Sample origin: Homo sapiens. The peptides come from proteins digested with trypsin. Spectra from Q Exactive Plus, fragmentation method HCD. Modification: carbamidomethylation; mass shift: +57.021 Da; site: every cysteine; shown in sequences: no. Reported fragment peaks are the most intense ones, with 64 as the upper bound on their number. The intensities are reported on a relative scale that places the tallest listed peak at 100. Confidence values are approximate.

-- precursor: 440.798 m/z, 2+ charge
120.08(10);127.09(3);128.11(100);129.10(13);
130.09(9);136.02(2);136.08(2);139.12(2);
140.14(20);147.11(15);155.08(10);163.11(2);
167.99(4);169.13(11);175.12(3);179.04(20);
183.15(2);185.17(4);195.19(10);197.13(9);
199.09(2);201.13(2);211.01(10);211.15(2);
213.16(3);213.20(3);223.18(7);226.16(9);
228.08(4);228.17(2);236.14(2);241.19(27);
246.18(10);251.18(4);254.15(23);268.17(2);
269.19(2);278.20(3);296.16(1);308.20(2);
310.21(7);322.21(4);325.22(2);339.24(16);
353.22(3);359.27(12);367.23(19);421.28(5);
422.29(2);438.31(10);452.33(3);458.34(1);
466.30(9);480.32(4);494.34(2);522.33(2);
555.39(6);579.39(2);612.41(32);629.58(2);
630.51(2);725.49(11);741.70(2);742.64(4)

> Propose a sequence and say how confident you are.
[Acetyl]-LLGPVLVK
Assignment confidence: fairly high, 85%

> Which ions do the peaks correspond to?
  127.09 int(GP-CO)
  128.11 a1
  129.10 y1-H2O
  130.09 y1-NH3
  147.11 y1
  155.08 int(GP)
  169.13 int(PV-CO)
  185.17 int(VL-CO)
  197.13 int(PV)
  213.16 int(VL)
  228.17 y2-H2O
  241.19 a2
  246.18 y2
  251.18 b2-H2O
  254.15 int(GPV)
  268.17 int(LGP)
  269.19 b2
  278.20 y5²⁺
  308.20 b3-H2O
  310.21 int(PVL)
  359.27 y3
  367.23 int(LGPV)
  458.34 y4
  494.34 a5
  522.33 b5
  555.39 y5
  612.41 y6
  725.49 y7

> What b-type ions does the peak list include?
b2 and b5.